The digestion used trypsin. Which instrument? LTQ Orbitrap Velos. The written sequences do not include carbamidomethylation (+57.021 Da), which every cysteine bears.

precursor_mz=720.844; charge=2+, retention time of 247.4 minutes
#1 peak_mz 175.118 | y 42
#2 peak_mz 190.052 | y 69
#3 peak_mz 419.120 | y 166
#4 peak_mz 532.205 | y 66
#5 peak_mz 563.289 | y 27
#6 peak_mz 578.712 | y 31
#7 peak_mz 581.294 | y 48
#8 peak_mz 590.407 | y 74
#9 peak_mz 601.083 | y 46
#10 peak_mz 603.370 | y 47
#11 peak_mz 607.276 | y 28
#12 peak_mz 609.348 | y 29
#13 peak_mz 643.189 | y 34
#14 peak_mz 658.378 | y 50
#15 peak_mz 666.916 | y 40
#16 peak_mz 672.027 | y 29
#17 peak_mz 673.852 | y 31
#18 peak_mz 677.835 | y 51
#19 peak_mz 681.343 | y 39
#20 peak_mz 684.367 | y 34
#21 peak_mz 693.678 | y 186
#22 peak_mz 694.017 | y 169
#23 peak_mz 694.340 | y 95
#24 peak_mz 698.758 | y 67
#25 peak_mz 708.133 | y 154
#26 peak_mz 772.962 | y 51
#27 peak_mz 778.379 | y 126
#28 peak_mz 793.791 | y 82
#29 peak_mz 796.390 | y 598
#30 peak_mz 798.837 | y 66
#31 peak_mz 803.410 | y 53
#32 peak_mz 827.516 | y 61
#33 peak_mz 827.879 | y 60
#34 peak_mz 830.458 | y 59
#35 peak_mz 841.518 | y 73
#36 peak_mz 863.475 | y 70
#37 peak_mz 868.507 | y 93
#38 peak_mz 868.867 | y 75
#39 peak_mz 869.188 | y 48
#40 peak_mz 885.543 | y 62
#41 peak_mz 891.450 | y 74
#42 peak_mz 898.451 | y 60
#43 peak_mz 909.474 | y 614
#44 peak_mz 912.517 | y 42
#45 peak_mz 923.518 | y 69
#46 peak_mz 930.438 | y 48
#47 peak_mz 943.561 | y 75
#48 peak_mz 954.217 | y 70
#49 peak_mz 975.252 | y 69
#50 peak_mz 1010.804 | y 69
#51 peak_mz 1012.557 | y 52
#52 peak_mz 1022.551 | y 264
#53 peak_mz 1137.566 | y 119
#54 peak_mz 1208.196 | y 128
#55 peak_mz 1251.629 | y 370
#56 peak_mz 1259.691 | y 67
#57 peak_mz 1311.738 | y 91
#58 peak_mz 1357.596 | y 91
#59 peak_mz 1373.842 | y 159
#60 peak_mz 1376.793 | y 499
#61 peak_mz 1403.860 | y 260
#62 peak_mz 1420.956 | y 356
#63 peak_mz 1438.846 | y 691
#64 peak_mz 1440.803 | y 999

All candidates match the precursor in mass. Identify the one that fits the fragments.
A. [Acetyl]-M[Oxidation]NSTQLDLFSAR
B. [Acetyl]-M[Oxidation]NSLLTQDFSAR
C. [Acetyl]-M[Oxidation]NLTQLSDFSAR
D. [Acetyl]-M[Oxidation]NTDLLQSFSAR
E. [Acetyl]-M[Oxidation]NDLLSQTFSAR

Best fit: E

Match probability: 99%
Identified fragments: 175.12 -> y1, 190.05 -> b1, 419.12 -> b3, 532.21 -> b4, 563.29 -> y5-H2O, 581.29 -> y5, 778.38 -> y7-H2O, 796.39 -> y7, 909.47 -> y8, 1022.55 -> y9, 1251.63 -> y11